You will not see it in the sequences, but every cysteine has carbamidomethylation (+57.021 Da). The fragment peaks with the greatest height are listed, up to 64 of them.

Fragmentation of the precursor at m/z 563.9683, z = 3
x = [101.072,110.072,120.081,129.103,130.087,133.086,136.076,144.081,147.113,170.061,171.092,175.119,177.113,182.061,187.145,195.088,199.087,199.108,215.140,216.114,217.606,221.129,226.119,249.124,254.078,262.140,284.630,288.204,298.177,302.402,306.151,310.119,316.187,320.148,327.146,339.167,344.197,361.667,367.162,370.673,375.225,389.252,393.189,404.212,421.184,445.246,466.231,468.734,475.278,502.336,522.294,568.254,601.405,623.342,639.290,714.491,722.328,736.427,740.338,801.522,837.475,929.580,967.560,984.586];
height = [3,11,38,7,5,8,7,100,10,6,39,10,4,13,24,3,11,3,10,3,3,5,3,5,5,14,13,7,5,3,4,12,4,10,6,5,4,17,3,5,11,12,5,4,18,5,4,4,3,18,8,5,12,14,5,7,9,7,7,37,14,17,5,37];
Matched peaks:
110.07	H immonium
120.08	F immonium
129.10	y1-H2O
130.09	y1-NH3
147.11	y1
199.11	a2
262.14	y2
284.63	b5^2+
298.18	internal TIT-H2O
316.19	internal TIT
320.15	b6^2+
361.67	b7-H2O^2+
370.67	b7^2+
375.23	y3
393.19	a4
421.18	b4
468.73	b9-H2O^2+
522.29	y4
568.25	b5
623.34	y5
639.29	b6
722.33	b7-H2O
736.43	y6
740.34	b7
837.48	y7
Interpretation: PEGHFATITLTFIDK
Est. probability: 0.99
Next best: none in contention
Chemical formula: C79H120N18O23 | Calculated monoisotopic mass: 1688.8774 Da | Error: +3.4 ppm | From protein: Activator of 90 kDa heat shock protein ATPase homolog 1 (AHSA1, O95433) | Position in protein: 280-294 | Observed mass: 1688.883 Da | Termini: one end was not made by the enzyme

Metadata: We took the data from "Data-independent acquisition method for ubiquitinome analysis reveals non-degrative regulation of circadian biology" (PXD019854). The specimen is from Homo sapiens. Peptides were produced with trypsin as the protease. Instrument: Q Exactive; fragmentation: HCD.